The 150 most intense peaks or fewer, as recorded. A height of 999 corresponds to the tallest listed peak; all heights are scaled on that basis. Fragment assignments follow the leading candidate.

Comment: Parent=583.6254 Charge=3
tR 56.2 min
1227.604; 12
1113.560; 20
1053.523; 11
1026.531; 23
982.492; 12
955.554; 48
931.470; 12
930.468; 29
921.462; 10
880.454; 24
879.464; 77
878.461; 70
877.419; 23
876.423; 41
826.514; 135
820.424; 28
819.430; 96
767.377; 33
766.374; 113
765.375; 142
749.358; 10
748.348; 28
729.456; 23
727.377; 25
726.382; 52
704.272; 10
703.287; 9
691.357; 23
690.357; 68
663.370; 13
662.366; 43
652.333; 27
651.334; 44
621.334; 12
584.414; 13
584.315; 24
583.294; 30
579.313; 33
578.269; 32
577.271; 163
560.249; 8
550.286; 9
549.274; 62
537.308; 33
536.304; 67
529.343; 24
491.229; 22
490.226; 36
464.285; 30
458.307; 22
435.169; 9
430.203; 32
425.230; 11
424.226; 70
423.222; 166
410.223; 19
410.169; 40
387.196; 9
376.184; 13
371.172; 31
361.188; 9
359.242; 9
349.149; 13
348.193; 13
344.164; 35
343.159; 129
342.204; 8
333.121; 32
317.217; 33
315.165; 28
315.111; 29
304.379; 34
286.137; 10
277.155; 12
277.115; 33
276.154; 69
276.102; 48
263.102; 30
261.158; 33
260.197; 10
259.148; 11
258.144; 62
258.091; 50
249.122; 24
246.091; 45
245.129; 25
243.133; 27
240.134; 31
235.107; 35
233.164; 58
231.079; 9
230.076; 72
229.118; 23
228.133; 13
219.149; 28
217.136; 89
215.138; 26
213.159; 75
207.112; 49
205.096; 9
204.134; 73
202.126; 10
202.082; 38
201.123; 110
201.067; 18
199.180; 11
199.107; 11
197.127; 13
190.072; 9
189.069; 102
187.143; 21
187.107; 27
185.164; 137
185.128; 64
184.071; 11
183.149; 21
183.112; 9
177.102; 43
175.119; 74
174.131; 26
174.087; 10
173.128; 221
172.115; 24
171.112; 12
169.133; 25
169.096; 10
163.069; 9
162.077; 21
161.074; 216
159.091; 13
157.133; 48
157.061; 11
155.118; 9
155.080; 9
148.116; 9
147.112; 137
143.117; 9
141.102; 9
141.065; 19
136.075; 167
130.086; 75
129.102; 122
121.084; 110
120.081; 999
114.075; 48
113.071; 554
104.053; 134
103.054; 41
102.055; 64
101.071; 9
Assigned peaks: 102.06 [E immonium] | 120.08 [F immonium] | 121.08 [F immonium 13C] | 129.10 [y1-H2O] | 130.09 [y1-NH3] | 147.11 [y1] | 148.12 [y1 13C] | 187.11 [y2-NH3] | 204.13 [y2] | 317.22 [y3] | 348.19 [int. SFL] | 376.18 [int. DFI] | 410.17 [int. FFD] | 430.20 [b4] | 464.29 [y4] | 549.27 [a5] | 560.25 [b5-NH3] | 577.27 [b5] | 578.27 [b5 13C] | 579.31 [y5] | 651.33 [y11-H2O(2+)] | 690.36 [b6] | 691.36 [b6 13C] | 726.38 [y6] | 876.42 [b8] | 877.42 [b8 13C] | 930.47 [y8] | 931.47 [y8 13C]
Assignment: RDASFLEGFFDFIGK
Chance of being right: 99%
Mods: none | Monoisotopic mass: 1747.8570 Da | Error: -1.5 ppm | Matched intensity: 31% | Protein: Uncharacterized protein (PCOR1329_LOCUS42219, A0ABN9TUJ8) | Residues: 37-51 | Precursor neutral mass: 1747.854 Da | Order taken from the database: R1-S4

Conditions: The sample comes from Prorocentrum donghaiense. Experimental condition: material: cells (field phytoplankton); setting: coastal sea, dinoflagellate bloom area; extract: tryptic peptides, high-pH reversed-phase fraction. The protease here was trypsin. Tandem mass spectra were obtained on Q Exactive HF by means of HCD fragmentation.